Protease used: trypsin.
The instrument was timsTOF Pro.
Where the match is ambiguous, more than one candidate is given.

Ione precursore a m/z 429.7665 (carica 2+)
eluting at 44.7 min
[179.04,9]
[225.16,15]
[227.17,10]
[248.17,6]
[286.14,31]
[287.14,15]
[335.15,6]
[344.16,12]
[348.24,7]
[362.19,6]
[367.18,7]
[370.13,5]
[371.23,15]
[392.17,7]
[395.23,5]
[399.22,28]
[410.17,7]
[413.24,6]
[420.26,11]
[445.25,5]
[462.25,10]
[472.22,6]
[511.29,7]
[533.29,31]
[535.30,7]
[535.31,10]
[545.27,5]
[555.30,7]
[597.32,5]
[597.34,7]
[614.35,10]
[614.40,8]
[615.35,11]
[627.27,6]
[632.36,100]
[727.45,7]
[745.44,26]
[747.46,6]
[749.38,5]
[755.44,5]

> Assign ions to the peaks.
- y4, 462.25
- y5 +A, 533.29
- y6 +V, 632.36
- y7 +I, 745.44
- b2 +LI, 227.17
- y6-18, 614.35
- int. IVAD, 399.22

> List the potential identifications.
LIVADLKS
Confidence: 0.95

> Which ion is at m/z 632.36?
Ion: y6. m/z: 632.36. Corresponds to the last 6 residues (VADLKS), charge 1+.

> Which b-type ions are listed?
b2.